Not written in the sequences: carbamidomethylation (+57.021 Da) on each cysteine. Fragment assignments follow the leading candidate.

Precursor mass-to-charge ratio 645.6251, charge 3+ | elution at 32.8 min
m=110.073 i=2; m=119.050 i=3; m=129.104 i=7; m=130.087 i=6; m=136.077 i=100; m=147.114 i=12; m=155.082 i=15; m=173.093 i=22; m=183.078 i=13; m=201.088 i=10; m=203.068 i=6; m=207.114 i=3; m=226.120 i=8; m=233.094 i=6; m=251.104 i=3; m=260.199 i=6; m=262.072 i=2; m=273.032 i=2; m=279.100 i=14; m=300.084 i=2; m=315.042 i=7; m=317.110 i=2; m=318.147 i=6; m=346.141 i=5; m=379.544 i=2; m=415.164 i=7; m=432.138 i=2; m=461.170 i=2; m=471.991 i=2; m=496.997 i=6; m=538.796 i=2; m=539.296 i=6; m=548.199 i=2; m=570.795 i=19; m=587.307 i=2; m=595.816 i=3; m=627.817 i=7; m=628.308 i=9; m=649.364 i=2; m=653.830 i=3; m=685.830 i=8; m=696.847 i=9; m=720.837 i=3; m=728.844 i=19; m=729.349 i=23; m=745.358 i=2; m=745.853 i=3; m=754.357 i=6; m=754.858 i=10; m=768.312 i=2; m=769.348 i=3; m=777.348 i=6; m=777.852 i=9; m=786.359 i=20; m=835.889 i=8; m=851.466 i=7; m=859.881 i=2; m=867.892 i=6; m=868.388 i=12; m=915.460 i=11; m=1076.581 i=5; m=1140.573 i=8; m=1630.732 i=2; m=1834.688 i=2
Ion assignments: 136.077 = Imm-Y | 729.349 = y12++ isotope | 173.093 = a2+ | 786.359 = y13++ | 570.795 = y9++ | 728.844 = y12++ | 279.100 = internal YD | 183.078 = b2-H2O+ | 147.114 = y1+ | 868.388 = y14++ isotope | 915.460 = y7+ | 201.088 = b2+ | 696.847 = y12-CH4SO++ | 777.852 = y13-NH3++ | 1140.573 = y9+ | 835.889 = y14-CH4SO++ | 226.120 = internal PQ | 851.466 = y7-CH4SO+ | 627.817 = y10++ | 129.104 = y1-H2O+ | 777.348 = y13-H2O++ | 260.199 = y2+ | 130.087 = y1-NH3+ | 867.892 = y14++ | 203.068 = internal DS | 754.357 = y13-CH4SO++ | 1076.581 = y9-CH4SO+ | 346.141 = b3-H2O+ | 595.816 = y10-CH4SO++ | 251.104 = internal YD-CO | 538.796 = y9-CH4SO++ | 317.110 = internal SDN | 461.170 = b4-H2O+ | 432.138 = internal DSDN | 110.073 = Imm-H | 548.199 = b5-H2O+ | 649.364 = y5+
ID: EAYDSDNPQHEEM[Oxidation]LLK
Probability correct: 0.99
Modified residues: oxidation on M13
Monoisotopic mass: 1933.8364 Da
Backbone bonds with an ion: 9 of 15
Species: Homo sapiens
Observed mass: 1933.853 Da
Order not fixed by the main ion series: E1-A2, S5-D6, P8-Q9, H10-E11, E12-L14

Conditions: The material is from Homo sapiens. Cleaved with trypsin. Fragmented using HCD.